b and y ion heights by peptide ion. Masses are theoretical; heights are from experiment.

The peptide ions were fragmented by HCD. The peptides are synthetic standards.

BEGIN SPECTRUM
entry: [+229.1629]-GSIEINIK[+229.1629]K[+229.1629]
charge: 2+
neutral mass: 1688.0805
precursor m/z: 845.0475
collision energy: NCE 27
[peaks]
> 374.224 28 b2
> 376.276 100 y1
> 487.308 56 b3
> 537.376 35 y5^2
> 616.350 83 b4
> 657.413 70 b8^2
> 729.434 46 b5
> 733.534 81 y2
> 956.561 42 b7
> 960.661 78 y4
> 1073.745 53 y5
> 1202.787 50 y6
> 1313.819 32 b8
END SPECTRUM

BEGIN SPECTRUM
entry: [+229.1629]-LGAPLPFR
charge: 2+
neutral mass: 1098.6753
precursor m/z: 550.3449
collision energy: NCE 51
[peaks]
> 175.119 47 y1
> 322.187 3 y2
> 343.254 18 b1
> 400.276 51 b2
> 419.240 17 y3
> 471.313 100 b3
> 532.324 2 y4
> 568.366 12 b4
> 629.377 7 y5
> 681.450 9 b5
> 700.414 2 y6
> 757.436 6 y7
END SPECTRUM

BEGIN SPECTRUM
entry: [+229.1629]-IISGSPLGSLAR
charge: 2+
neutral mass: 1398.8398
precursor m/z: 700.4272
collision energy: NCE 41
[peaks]
> 175.119 73 y1
> 246.156 9 y2
> 343.254 100 b1
> 359.240 7 y3
> 429.246 3 y9^2
> 446.272 6 y4
> 456.338 38 b2
> 503.294 11 y5
> 543.370 17 b3
> 600.392 21 b4
> 616.378 3 y6
> 687.424 75 b5
> 713.430 27 y7
> 784.477 2 b6
> 800.462 8 y8
> 857.484 23 y9
> 897.561 12 b7
> 944.516 59 y10
> 954.582 11 b8
> 1041.614 18 b9
> 1057.600 75 y11
> 1154.698 3 b10
END SPECTRUM

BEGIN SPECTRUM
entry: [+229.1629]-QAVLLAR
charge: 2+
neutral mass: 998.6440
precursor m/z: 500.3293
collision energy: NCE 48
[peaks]
> 175.119 100 y1
> 246.156 12 y2
> 358.229 49 b1
> 359.240 12 y3
> 429.266 94 b2
> 472.324 6 y4
> 528.334 98 b3
> 571.393 6 y5
> 641.418 42 b4
> 642.430 19 y6
> 754.502 3 b5
END SPECTRUM

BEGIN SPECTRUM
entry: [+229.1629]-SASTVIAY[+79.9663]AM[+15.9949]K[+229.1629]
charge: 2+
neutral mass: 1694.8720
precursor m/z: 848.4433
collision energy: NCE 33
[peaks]
> 317.202 35 b1
> 376.276 100 y1
> 388.239 30 b2
> 475.271 25 b3
> 523.311 7 y2
> 576.319 40 b4
> 594.348 9 y3
> 675.387 67 b5
> 788.472 53 b6
> 837.378 5 y4
> 859.509 27 b7
> 908.415 18 y5
> 1021.499 14 y6
> 1102.538 13 b8
> 1120.568 6 y7
> 1173.575 10 b9
> 1221.615 4 y8
> 1379.684 7 y10
END SPECTRUM

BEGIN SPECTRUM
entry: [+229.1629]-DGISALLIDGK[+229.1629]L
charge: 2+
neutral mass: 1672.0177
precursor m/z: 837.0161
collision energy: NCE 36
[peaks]
> 345.197 18 b1
> 402.219 17 b2
> 489.360 7 y2
> 515.303 23 b3
> 546.381 100 y3
> 602.335 18 b4
> 661.408 51 y4
> 673.372 31 b5
> 771.469 8 b11^2
> 774.492 17 y5
> 786.456 39 b6
> 887.576 11 y6
> 899.540 35 b7
> 1000.660 5 y7
> 1012.624 15 b8
> 1071.698 3 y8
> 1127.651 25 b9
> 1158.729 6 y9
> 1184.672 1 b10
> 1328.835 3 y11
END SPECTRUM

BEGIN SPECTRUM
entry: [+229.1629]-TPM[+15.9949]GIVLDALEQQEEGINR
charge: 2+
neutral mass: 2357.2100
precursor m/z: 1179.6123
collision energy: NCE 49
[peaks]
> 175.119 76 y1
> 289.162 14 y2
> 331.218 100 b1
> 402.246 7 y3
> 459.267 73 y4
> 575.306 3 b3
> 588.310 35 y5
> 632.328 14 b4
> 717.353 8 y6
> 745.412 11 b5
> 844.480 6 b6
> 845.411 7 y7
> 973.470 15 y8
> 1072.591 4 b8
> 1102.512 5 y9
> 1215.596 5 y10
> 1286.634 49 y11
> 1401.661 6 y12
> 1514.745 3 y13
END SPECTRUM

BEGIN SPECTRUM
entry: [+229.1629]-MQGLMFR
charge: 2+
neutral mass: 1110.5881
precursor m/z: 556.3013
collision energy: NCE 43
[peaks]
> 175.119 74 y1
> 322.187 12 y2
> 361.211 29 b1
> 453.228 6 y3
> 489.269 25 b2
> 546.291 100 b3
> 566.312 3 y4
> 623.333 14 y5
> 659.375 82 b4
> 751.392 16 y6
> 790.415 24 b5
END SPECTRUM

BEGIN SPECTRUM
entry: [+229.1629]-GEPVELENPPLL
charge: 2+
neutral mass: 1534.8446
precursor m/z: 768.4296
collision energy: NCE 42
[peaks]
> 132.102 2 y1
> 245.186 13 y2
> 287.192 11 b1
> 342.239 34 y3
> 416.234 71 b2
> 439.292 78 y4
> 513.287 20 b3
> 612.355 39 b4
> 741.398 100 b5
> 854.482 29 b6
> 983.525 24 b7
> 1097.568 17 b8
END SPECTRUM

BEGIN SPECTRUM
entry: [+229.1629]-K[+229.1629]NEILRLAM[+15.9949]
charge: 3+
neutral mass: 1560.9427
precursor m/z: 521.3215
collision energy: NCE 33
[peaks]
> 166.053 15 y1
> 237.090 7 y2
> 294.218 11 b1^2
> 350.174 1 y3
> 351.239 5 b2^2
> 415.760 22 b3^2
> 472.302 100 b4^2
> 528.845 11 b5^2
> 619.360 3 y5
> 698.956 3 b8^2
> 732.444 3 y6
> 975.529 2 y8
END SPECTRUM

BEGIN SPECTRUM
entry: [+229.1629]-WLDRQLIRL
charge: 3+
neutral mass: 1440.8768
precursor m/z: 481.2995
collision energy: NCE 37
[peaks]
> 132.102 8 y1
> 288.203 36 y2
> 399.769 80 y6^2
> 400.734 48 b4^2
> 401.287 51 y3
> 416.250 59 b1
> 457.283 16 y7^2
> 464.764 47 b5^2
> 513.825 9 y8^2
> 514.371 31 y4
> 521.306 67 b6^2
> 529.334 62 b2
> 577.848 46 b7^2
> 642.430 34 y5
> 644.361 100 b3
> 800.462 5 b4
END SPECTRUM

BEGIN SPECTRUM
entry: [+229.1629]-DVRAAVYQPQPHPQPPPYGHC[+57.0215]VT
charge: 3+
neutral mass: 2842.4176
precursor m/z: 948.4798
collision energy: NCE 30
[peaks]
> 110.071 19 imm(H)
> 336.206 1 b4^2
> 345.197 14 b1
> 371.724 2 b5^2
> 379.165 7 y3
> 421.258 3 b6^2
> 502.790 5 b7^2
> 514.237 3 y9^2
> 516.224 8 y4
> 566.819 32 b8^2
> 573.245 5 y5
> 615.346 7 b9^2
> 626.793 3 y11^2
> 679.375 77 b10^2
> 727.901 7 b11^2
> 743.848 3 y13^2
> 796.431 86 b12^2
> 833.361 9 y7
> 841.509 3 b6
> 844.957 7 b13^2
> 856.404 6 y15^2
> 908.986 100 b14^2
> 930.414 19 y8
> 957.513 7 b15^2
> 1004.573 3 b7
> 1006.039 5 b16^2
> 1027.467 66 y9
> 1132.631 15 b8
> 1136.097 9 b18^2
> 1164.608 19 b19^2
> 1233.137 7 b20^2
> 1250.121 4 y22^2
> 1252.578 13 y11
> 1357.743 19 b10
> 1486.690 3 y13
> 1591.854 8 b12
> 1816.966 3 b14
END SPECTRUM

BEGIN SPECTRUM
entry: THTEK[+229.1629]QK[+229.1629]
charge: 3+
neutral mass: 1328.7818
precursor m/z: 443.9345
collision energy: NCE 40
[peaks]
> 239.114 100 b2
> 340.162 6 b3
> 376.276 33 y1
> 431.300 26 y3^2
> 495.821 36 y4^2
> 504.334 26 y2
> 546.345 84 y5^2
END SPECTRUM